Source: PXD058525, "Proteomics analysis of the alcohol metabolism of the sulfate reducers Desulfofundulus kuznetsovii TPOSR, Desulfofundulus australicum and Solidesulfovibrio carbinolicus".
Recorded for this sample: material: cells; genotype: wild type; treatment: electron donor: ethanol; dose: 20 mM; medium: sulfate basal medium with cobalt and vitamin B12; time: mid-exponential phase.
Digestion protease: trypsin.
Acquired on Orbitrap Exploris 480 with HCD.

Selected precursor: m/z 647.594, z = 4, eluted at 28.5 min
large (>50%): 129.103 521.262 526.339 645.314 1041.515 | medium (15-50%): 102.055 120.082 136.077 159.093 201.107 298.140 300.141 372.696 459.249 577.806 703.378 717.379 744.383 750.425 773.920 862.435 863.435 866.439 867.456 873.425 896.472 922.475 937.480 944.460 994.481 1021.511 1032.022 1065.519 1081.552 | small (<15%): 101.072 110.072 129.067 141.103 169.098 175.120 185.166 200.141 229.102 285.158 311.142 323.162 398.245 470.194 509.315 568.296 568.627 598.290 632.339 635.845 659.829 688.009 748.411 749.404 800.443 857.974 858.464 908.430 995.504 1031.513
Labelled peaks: 175.120 [y1+], 459.249 [y3+], 645.314 [y5+], 323.162 [y5++], 744.383 [y6+], 372.696 [y6++], 873.425 [y7+], 944.460 [y8+], 1041.515 [y9+], 521.262 [y9++], 577.806 [y10++], 1031.513 [y17++], 688.009 [y17+++], 526.339 [b5+], 867.456 [b8+], 635.845 [b11++], 717.379 [b12++], 773.920 [b13++], 857.974 [b15++], 922.475 [b16++], 509.315 [b5-NH3+], 141.103 [PA-CO internal], 169.098 [PA internal], 285.158 [NLG internal], 298.140 [PAE internal], 311.142 [FY internal], 470.194 [PEDQ internal], 598.290 [PEDQK internal], 101.072 [immonium Q], 102.055 [immonium E], 110.072 [immonium H], 120.082 [immonium F], 136.077 [immonium Y], 1032.022 [y17++ isotope]
Putative peptide: KNLGLPEDQKFYLPAEVGEHFR
Confidence: high, 99%
Modified residues: none
Chemical formula: C119H179N31O34
Monoisotopic mass: 2586.3231 Da
Share of listed intensity explained: 61%
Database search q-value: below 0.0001
Protein match: Transketolase (tkt, A0A4P6HQN8)
Location: 274-295
Measured neutral mass: 2586.347 Da
Order not fixed by the main ion series: K1-L5, P6-D8, Q9-F11, G18-E19, H20-F21
Apparently also in the isolation window: VINAFMVSGVTR [z=2] - 398.245 [b4+], 749.404 [y7+], 896.472 [y8+], 1081.552 [y10+]